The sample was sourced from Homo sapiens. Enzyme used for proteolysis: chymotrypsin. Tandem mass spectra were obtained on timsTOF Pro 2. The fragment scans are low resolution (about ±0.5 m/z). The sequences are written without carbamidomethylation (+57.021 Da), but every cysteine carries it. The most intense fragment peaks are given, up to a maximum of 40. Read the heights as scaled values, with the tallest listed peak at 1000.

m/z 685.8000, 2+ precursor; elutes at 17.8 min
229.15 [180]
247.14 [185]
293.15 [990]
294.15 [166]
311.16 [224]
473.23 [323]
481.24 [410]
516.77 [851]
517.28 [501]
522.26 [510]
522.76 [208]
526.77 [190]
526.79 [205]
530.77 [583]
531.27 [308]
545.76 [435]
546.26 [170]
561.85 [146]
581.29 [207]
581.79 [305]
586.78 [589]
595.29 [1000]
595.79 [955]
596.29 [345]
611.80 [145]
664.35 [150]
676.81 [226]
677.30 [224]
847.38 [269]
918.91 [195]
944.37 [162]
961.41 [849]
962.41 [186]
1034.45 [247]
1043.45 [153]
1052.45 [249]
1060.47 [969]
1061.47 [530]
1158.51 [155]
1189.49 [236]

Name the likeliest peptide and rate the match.
1. GGGFNERENVEY (confidence 99%)

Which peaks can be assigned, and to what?
m/z 311.16: y2
m/z 1052.45: y8
m/z 526.79: y8²⁺
m/z 847.38: b8
m/z 961.41: b9
m/z 481.24: b9²⁺
m/z 1060.47: b10
m/z 530.77: b10²⁺
m/z 1189.49: b11
m/z 595.29: b11²⁺
m/z 293.15: y2-H2O
m/z 1034.45: y8-H2O
m/z 944.37: b9-NH3
m/z 1043.45: b10-NH3
m/z 676.81: prec-H2O²⁺
m/z 962.41: b9 iso1
m/z 1061.47: b10 iso1

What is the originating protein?
Zinc finger Ran-binding domain-containing protein 2 (ZRANB2, O95218), residues 103 to 114.

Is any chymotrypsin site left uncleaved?
1 in total, after F4.